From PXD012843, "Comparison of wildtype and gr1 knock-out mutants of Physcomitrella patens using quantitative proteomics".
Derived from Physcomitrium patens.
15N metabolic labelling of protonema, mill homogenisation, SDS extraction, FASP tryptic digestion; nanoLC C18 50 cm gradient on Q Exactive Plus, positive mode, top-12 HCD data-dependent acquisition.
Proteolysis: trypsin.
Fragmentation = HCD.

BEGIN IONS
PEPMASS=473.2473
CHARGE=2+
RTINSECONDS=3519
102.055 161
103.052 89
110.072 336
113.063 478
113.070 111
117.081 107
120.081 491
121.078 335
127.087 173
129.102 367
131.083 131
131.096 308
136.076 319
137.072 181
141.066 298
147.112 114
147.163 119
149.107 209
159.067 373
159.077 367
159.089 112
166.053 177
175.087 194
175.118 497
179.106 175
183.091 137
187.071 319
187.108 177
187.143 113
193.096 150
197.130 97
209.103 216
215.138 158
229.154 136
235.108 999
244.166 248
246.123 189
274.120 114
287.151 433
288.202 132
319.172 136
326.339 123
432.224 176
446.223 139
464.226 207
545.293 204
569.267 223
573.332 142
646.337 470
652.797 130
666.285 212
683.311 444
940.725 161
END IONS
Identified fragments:
* 147.112 = y(1)
* 244.166 = y(2)
* 446.223 = y(4)
* 545.293 = y(5)
* 646.337 = y(6)
* 187.071 = b(2)
* 129.102 = y(1)-H2O
* 159.077 = a(2)
* 102.055 = imm(E)
Putative peptide: GELTVDSPK
How sure: fairly confident, 90%
Other possibilities: none in contention
PTMs: none
Calculated mass: 944.4815 Da
Intensity explained: 19%
Backbone bonds with an ion: 6 of 8
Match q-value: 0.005
Organism: Physcomitrium patens
Residues whose order the peaks leave open: G1-E2, D6-S7